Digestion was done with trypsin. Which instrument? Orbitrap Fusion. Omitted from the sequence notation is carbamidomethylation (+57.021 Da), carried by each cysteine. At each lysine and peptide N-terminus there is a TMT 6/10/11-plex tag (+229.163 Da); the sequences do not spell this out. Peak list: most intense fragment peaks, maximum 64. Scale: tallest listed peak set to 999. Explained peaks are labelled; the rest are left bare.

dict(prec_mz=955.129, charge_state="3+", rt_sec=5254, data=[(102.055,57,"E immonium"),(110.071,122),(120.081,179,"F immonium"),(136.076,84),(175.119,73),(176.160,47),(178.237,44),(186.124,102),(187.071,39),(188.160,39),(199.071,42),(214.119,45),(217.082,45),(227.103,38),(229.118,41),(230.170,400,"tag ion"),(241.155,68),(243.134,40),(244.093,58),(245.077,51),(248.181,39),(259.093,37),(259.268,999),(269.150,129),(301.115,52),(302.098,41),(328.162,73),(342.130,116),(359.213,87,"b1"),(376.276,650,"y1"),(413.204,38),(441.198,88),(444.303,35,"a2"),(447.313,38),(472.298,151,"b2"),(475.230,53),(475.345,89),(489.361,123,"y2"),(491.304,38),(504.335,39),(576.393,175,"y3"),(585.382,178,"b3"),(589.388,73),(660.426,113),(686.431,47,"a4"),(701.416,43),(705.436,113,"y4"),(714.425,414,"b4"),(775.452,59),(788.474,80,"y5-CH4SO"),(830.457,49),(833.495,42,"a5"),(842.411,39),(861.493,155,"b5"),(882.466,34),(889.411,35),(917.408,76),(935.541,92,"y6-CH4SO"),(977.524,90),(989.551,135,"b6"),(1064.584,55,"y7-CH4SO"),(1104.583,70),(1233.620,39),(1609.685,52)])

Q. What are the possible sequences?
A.
  EILEFQNESTDAEEFM(ox)ESLK | good, 90%